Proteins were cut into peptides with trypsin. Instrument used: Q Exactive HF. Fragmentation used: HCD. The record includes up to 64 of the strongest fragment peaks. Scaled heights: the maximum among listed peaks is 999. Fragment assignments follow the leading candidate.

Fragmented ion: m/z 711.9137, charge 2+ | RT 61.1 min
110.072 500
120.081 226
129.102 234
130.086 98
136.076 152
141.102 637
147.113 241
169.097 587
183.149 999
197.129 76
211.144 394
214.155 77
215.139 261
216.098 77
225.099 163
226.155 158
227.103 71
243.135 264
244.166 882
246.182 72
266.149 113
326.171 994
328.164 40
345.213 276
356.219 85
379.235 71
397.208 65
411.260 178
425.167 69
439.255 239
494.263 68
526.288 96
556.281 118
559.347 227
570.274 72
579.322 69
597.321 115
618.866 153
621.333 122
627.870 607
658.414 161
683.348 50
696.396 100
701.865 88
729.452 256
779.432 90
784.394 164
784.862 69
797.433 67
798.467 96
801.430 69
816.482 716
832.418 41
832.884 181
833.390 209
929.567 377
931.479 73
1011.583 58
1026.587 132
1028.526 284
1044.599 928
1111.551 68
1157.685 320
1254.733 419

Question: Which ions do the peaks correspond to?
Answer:
- y1-H2O, 129.102
- y1-NH3, 130.086
- a2, 141.102
- y1, 147.113
- b2, 169.097
- internal PL-CO, 183.149
- internal TL-H2O, 197.129
- internal PL, 211.144
- internal TL, 215.139
- y2-H2O, 226.155
- y2, 244.166
- b3, 266.149
- internal PLD, 326.171
- y3, 345.213
- b4, 379.235
- internal APLD, 397.208
- internal PLDL, 439.255
- b5, 494.263
- internal PLDLS, 526.288
- y5, 559.347
- internal PLDLSA, 597.321
- y12-H2O++, 618.866
- y12++, 627.870
- y6, 658.414
- y7, 729.452
- y8-H2O, 798.467
- y8, 816.482
- y9, 929.567
- y10-H2O, 1026.587
- y10, 1044.599
- y11, 1157.685
- y12, 1254.733

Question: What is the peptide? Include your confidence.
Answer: PAPLDLSAVTLTPK
Est. probability: 0.99